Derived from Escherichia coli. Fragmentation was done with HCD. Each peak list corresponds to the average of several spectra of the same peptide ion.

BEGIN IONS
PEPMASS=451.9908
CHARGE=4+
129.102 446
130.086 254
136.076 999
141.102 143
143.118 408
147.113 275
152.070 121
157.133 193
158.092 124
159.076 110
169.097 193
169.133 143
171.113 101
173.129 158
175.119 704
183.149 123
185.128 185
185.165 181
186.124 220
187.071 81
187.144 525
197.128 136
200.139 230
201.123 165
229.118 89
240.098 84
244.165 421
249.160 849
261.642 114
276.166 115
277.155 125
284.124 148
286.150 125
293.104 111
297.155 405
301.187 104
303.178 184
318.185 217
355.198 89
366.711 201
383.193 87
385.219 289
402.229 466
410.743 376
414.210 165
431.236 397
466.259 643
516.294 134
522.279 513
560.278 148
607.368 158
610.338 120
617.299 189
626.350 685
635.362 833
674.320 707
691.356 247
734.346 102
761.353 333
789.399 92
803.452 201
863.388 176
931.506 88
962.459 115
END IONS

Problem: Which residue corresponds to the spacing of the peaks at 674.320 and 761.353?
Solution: Difference 87.033, in line with serine (S) (residue mass 87.032).

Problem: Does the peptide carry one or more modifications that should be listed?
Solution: None to report.

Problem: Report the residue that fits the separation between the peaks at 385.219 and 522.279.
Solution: The interval measures 137.060 and matches histidine (H), residue mass 137.059.

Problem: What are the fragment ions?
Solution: [(635.36, "b5"), (674.32, "y6"), (175.12, "y1"), (466.26, "b8²⁺"), (522.28, "b4"), (402.23, "b7²⁺"), (297.16, "internal-PAQ"), (431.24, "y3"), (761.35, "y7"), (385.22, "b3"), (318.19, "b5²⁺"), (366.71, "b6²⁺"), (803.45, "b7"), (617.30, "y5"), (303.18, "y2"), (414.21, "y3-NH3"), (607.37, "a5"), (560.28, "y4"), (286.15, "y2-NH3"), (158.09, "y1-NH3"), (261.64, "b4²⁺"), (931.51, "b8")]

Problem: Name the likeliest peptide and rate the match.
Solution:
1. RLDHLPAQLSGGEQQR (prob. 0.99)

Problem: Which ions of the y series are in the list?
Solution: y1, y2, y3, y4, y5, y6 and y7.